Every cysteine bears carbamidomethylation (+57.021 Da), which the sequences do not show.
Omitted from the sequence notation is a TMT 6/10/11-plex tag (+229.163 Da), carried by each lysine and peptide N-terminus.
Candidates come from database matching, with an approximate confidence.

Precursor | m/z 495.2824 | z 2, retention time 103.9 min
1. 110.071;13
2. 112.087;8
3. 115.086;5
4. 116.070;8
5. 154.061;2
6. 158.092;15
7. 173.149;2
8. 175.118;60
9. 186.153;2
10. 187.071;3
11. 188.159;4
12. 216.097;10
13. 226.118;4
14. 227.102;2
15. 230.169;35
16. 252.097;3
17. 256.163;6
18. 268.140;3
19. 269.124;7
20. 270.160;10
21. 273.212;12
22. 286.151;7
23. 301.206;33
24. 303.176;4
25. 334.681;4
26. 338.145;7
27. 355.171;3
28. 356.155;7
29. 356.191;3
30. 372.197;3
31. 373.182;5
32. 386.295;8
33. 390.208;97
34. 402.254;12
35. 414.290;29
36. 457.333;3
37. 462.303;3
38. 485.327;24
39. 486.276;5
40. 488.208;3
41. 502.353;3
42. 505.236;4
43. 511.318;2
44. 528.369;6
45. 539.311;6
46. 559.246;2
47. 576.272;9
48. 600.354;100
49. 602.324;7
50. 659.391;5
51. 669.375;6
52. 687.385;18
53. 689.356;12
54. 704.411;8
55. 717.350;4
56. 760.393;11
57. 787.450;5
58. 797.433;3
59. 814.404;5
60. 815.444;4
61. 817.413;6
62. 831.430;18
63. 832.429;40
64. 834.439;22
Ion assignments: 175.118 [y1 +R], 303.176 [y2 +Q], 390.208 [y3 +S], 505.236 [y4 +D], 576.272 [y5 +A], 689.356 [y6 +I], 301.206 [b1 +A], 414.290 [b2 +I], 485.327 [b3 +A], 600.354 [b4 +D], 687.385 [b5 +S], 815.444 [b6 +Q], 158.092 [y1-NH3], 286.151 [y2-NH3], 372.197 [y3-H2O], 373.182 [y3-NH3], 488.208 [y4-NH3], 559.246 [y5-NH3], 669.375 [b5-H2O], 797.433 [b6-H2O], 273.212 [a1], 386.295 [a2], 457.333 [a3], 659.391 [a5], 787.450 [a6], 486.276 [p-H2O++], 187.071 [internal AD], 216.097 [internal SQ], 112.087 [immonium R-NH3], 230.169 [tag ion]
Rank 1: AIADSQR (prob. 99%)
Modified residues: only the fixed ones
Formula: C38[13C]4H73N12[15N]O14
Monoisotopic mass: 988.5504 Da
Backbone bonds with an ion: 6 of 6
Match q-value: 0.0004
Residues the ladder does not order: none

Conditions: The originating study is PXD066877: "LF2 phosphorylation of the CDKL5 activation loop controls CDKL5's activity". The sample was sourced from Chlamydomonas reinhardtii. Recorded for this sample: method: TMT 6-plex, Q Exactive Plus. For digestion, trypsin was used. These are HCD spectra.